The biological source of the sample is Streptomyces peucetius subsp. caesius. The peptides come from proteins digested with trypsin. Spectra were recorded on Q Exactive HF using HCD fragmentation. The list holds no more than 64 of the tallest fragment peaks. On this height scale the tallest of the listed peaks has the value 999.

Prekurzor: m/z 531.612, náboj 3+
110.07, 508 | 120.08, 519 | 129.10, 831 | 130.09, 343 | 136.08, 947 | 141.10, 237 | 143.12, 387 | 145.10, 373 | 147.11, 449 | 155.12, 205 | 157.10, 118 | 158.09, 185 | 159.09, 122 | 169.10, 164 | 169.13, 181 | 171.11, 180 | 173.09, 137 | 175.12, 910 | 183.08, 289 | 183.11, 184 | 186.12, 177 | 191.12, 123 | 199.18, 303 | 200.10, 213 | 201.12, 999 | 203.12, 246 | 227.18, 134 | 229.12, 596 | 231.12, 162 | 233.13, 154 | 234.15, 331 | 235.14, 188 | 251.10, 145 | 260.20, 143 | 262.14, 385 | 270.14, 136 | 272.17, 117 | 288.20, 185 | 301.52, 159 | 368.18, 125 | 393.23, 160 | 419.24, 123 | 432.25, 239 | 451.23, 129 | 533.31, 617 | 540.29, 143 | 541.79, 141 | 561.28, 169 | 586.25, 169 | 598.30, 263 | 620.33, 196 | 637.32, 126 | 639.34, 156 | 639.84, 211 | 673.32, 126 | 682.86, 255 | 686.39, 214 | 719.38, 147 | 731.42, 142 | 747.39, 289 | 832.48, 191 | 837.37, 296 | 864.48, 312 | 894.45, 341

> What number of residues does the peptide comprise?
14 amino acid residues.

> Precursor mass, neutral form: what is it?
By the relation M = (m/z − 1.00728) × 3, M is 1591.814 Da.

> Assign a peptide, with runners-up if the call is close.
{"VESPTK(cam)FSVEGIDK": "90%"}

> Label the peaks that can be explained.
a2 at 201.12 | y1-H2O at 129.10 | b2 at 229.12 | imm(F) at 120.08 | y1 at 147.11 | y2 at 262.14 | y1-NH3 at 130.09 | y8 at 894.45 | y7 at 747.39 | y12^2+ at 682.86 | y4 at 432.25 | y11^2+ isotope at 639.84 | y5 at 561.28 | y11^2+ at 639.34 | y9^2+ at 540.29

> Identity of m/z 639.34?
Peak at m/z 639.34, assigned y11^2+: the last 11 residues (PTKFSVEGIDK), charge 2+.

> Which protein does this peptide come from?
Large ribosomal subunit protein uL6 (rplF, A0ABY6IA43), residues 126 to 139.

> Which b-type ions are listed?
b2.